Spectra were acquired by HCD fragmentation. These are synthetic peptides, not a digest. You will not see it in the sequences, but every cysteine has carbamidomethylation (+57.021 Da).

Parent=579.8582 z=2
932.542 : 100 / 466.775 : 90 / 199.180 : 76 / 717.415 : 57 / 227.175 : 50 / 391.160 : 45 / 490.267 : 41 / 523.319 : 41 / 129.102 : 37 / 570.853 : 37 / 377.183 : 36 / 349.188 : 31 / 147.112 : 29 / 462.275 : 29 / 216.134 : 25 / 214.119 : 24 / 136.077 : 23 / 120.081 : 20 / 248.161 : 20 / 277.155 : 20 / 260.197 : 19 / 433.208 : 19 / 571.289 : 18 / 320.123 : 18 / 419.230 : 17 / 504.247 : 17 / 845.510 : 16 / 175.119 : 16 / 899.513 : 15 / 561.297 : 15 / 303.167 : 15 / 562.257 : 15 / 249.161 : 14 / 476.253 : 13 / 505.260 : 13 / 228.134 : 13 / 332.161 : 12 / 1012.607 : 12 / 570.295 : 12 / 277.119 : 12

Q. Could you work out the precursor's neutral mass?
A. 1157.702 Da [(m/z − 1.00728) × 2].

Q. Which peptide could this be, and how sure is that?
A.
* LLSKSIEQLK (99%)

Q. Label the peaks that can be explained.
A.
* 147.11 = y1
* 260.20 = y2
* 717.42 = y6
* 845.51 = y7
* 932.54 = y8
* 466.78 = y8^2
* 523.32 = y9^2
* 227.18 = b2
* 899.51 = b8
* 1012.61 = b9
* 129.10 = y1-18
* 199.18 = a2
* 570.85 = p-18^2
* 216.13 = internal-SK
* 303.17 = internal-SKS

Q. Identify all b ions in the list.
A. b2, b8 and b9.

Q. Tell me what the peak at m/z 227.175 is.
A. At m/z 227.175: b2, corresponding to the first 2 residues (LL), charge 1+.

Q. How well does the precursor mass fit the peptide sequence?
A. By calculation the m/z is 579.8583, which means an error of -0.1 ppm.